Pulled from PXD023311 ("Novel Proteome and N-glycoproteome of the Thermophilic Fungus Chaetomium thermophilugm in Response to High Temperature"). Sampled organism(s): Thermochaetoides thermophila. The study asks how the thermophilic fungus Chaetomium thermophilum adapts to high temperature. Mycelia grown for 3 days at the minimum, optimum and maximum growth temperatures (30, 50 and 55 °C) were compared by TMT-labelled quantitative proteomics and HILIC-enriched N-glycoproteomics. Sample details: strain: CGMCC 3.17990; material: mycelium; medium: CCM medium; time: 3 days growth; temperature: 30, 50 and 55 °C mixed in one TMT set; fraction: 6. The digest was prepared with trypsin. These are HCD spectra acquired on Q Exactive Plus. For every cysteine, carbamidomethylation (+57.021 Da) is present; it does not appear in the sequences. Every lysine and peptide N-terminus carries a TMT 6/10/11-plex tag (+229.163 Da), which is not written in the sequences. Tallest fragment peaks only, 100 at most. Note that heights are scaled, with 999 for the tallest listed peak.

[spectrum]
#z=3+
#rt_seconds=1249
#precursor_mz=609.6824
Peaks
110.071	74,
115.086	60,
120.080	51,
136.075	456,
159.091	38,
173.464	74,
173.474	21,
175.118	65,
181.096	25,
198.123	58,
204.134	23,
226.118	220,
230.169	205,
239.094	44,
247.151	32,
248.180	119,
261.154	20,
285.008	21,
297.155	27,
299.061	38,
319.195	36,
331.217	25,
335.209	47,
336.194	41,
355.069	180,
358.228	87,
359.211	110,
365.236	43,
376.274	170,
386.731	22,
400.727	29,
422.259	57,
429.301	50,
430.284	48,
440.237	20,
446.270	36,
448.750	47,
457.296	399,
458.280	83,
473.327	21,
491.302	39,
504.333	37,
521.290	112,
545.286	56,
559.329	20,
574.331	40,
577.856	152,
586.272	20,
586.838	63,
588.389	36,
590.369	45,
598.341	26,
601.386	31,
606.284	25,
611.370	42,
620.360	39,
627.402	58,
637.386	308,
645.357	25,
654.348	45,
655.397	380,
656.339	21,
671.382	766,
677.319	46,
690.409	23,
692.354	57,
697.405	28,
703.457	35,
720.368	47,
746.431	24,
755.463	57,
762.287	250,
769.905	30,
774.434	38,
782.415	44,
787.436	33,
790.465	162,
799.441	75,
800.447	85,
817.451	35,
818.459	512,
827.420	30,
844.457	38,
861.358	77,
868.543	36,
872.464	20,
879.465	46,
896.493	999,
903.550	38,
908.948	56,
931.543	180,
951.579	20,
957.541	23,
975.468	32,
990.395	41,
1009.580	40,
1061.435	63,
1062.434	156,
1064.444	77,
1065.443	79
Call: GAVPTYLPQPQATVR
Estimated probability: 0.99
Formula: C80[13C]4H136N21[15N]O23
Explained intensity: 59%
Protein: Mitochondrial exoribonuclease II-like protein (CTHT_0059740, G0SEU5)
Organism: Chaetomium thermophilum
Order taken from the database: G1-A2, P4-T5, A12-V14
Labelled peaks: Imm-Y (136.075) | y1 (175.118) | int PQ-CO (198.123) | int PQ (226.118) | tag ion (230.169) | int PQA (297.155) | y6²⁺ (336.194) | b2 (358.228) | a3 (429.301) | y8-NH3²⁺ (440.237) | y4 (446.270) | y8²⁺ (448.750) | b3 (457.296) | y5 (574.331) | a5 (627.402) | b5-H2O (637.386) | b5 (655.397) | y6 (671.382) | y7-NH3 (782.415) | a6 (790.465) | y7 (799.441) | b6-H2O (800.447) | b6 (818.459) | y8-NH3 (879.465) | y8 (896.493) | a7 (903.550) | b7 (931.543) | y9 (1009.580)